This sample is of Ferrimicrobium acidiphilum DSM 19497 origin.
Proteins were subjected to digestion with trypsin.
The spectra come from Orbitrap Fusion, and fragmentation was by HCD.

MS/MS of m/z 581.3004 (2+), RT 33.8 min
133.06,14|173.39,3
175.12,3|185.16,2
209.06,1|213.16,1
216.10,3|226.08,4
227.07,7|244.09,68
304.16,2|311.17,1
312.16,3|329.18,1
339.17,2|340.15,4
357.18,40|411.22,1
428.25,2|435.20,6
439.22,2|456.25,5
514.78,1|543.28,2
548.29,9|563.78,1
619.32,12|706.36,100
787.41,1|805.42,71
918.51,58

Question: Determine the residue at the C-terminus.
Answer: Arginine (R)

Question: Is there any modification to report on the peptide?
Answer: No, nothing to report.

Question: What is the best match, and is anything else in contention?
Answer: DQLVSALMER (prob. 99%)

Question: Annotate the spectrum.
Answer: {"y(1)": 175.12, "int LV-CO": 185.16, "int LV": 213.16, "a(2)": 216.10, "b(2)-H2O": 226.08, "b(2)-NH3": 227.07, "b(2)": 244.09, "y(2)": 304.16, "a(3)": 329.18, "b(3)-H2O": 339.17, "b(3)-NH3": 340.15, "b(3)": 357.18, "a(4)": 428.25, "y(3)": 435.20, "b(4)-NH3": 439.22, "b(4)": 456.25, "y(9)-H2O^2+": 514.78, "b(5)": 543.28, "y(4)": 548.29, "y(5)": 619.32, "y(6)": 706.36, "y(7)-H2O": 787.41, "y(7)": 805.42, "y(8)": 918.51}